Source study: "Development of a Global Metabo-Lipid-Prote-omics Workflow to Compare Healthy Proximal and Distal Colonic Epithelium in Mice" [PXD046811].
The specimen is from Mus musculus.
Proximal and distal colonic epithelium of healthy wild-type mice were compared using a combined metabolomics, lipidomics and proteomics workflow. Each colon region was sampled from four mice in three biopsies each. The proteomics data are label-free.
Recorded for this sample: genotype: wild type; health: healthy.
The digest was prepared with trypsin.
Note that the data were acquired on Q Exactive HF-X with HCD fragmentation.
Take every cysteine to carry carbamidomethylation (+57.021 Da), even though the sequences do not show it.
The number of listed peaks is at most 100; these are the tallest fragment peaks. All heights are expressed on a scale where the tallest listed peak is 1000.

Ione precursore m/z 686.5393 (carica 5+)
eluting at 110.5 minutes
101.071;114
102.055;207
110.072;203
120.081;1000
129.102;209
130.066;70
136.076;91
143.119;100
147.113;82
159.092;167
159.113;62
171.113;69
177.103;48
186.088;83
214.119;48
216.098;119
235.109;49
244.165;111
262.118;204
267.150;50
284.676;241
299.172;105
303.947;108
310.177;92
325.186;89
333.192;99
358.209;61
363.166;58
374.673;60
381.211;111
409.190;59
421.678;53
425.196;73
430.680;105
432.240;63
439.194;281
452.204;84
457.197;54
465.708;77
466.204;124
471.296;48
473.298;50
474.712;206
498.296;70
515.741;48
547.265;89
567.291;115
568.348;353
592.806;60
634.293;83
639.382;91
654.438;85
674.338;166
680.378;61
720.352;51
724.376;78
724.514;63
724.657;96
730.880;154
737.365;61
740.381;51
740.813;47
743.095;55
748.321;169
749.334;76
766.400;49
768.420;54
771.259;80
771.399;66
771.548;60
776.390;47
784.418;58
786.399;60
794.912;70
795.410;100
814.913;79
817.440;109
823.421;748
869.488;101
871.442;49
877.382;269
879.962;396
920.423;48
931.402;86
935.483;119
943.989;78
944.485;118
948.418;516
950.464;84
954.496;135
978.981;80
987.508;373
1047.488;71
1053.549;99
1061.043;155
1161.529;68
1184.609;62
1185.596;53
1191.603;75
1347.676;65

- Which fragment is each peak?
  - y1, 147.113
- y2, 310.177
- y3, 381.211
- y4, 567.291
- y5, 680.378
- y6, 817.440
- y7, 954.496
- y9, 1184.609
- y9²⁺, 592.806
- y10, 1347.676
- y10²⁺, 674.338
- y11²⁺, 730.880
- y12²⁺, 794.912
- y13²⁺, 823.421
- y14²⁺, 879.962
- y15²⁺, 943.989
- y16²⁺, 987.508
- y17²⁺, 1061.043
- y20²⁺, 1191.603
- b3, 432.240
- b4, 547.265
- b5, 634.293
- b6²⁺, 374.673
- b7, 877.382
- b7²⁺, 439.194
- b8, 948.418
- b8²⁺, 474.712
- b9, 1047.488
- b11, 1161.529
- y1-H2O, 129.102
- y12-NH3²⁺, 786.399
- y13-NH3²⁺, 814.913
- y14-NH3²⁺, 871.442
- y15-NH3²⁺, 935.483
- b7-NH3²⁺, 430.680
- b8-H2O²⁺, 465.708
- b8-NH3²⁺, 466.204
- a8, 920.423
- AV-CO internal, 143.119
- AV internal, 171.113
- GQ internal, 186.088
- VGG internal, 214.119
- SQ internal, 216.098
- FS internal, 235.109
- GGF internal, 262.118
- QIG internal, 299.172
- FSQ internal, 363.166
- GGFF internal, 409.190
- imm. Q, 101.071
- imm. E, 102.055
- imm. H, 110.072
- imm. F, 120.081
- imm. Y, 136.076
- imm. W, 159.092
- y12²⁺ isotope, 795.410
- y15²⁺ isotope, 944.485

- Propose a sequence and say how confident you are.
    FRQDSNEAVGGFFSQIGQLYMVHHLWAYK [0.99]